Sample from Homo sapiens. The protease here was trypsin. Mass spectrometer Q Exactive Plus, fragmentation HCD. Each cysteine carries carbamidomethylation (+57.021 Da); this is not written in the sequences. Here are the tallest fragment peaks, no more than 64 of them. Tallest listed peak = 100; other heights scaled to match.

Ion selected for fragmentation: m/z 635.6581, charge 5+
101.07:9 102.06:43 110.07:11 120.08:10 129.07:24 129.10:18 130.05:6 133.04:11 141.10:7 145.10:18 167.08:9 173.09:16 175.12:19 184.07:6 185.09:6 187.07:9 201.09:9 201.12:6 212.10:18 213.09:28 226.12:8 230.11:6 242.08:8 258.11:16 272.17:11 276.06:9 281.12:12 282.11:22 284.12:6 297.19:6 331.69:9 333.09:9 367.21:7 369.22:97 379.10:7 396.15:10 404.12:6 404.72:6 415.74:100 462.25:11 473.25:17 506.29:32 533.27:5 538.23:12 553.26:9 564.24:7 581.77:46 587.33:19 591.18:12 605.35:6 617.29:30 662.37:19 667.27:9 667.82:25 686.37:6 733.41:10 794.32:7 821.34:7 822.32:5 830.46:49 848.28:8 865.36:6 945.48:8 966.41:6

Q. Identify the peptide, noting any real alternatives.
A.
1. AGEPNS[Phospho]PDAEEANS[Phospho]PDVTAGCDPAGVHPPR (98%)

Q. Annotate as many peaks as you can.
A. 101.07 a2+, 102.06 imm E, 110.07 imm H, 129.07 b2+, 133.04 imm C(cam), 145.10 TA-CO internal, 173.09 TA internal, 175.12 y1+, 185.09 PD-CO internal, 187.07 GE internal, 201.09 AE internal, 201.12 VT internal, 212.10 PN internal, 213.09 PD internal, 226.12 PAG internal, 230.11 a3+, 258.11 b3+, 272.17 y2+, 276.06 CD internal, 284.12 GEP internal, 331.69 y6++, 333.09 GCD internal, 367.21 y7++, 369.22 y3+, 379.10 PNS[Phospho] internal, 404.12 AGCD internal, 415.74 y8++, 462.25 PAGVH internal, 473.25 y9++, 506.29 y4+, 538.23 b6-H3PO4+, 553.26 y10++, 581.77 y11++, 591.18 PNS[Phospho]PD internal, 605.35 y5+, 617.29 y12++, 662.37 y6+, 667.82 y13++, 733.41 y7+, 794.32 precursor++++, 821.34 b9-H3PO4+, 830.46 y8+, 848.28 b8+

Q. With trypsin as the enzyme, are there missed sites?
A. No.

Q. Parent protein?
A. RNA cytosine C(5)-methyltransferase NSUN2 (NSUN2, Q08J23), residues 738 to 767.

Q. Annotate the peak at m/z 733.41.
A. At m/z 733.41 the ion is y7+, which denotes the last 7 residues (AGVHPPR), charge 1+.

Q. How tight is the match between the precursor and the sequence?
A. The error is +3.4 ppm relative to the theoretical m/z of 635.6560.